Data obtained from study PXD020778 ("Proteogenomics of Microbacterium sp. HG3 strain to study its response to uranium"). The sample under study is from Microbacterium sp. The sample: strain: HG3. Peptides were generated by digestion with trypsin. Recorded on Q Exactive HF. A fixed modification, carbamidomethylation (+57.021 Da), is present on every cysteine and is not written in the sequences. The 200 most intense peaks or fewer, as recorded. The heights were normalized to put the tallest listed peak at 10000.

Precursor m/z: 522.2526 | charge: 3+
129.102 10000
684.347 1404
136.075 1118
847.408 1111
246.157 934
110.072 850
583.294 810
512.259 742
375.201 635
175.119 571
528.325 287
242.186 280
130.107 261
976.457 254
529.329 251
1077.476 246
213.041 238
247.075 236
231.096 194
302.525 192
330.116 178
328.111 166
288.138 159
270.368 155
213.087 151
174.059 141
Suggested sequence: LKMDTEYTAHEAR
Confidence: 98%
Molecular formula: C66H105N19O23S; Calculated mass: 1563.7351 Da; Share of listed intensity explained: 44%; Cleavages seen: 10 of 12; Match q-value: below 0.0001; Measured neutral mass: 1563.736 Da
Fragment assignments:
175.119,y1
246.157,y2
375.201,y3
512.259,y4
583.294,y5
684.347,y6
847.408,y7
976.457,y8
1077.476,y9
242.186,b2
213.087,internal-TE-H2O
231.096,internal-TE
247.075,internal-MD
110.072,H immonium
136.075,Y immonium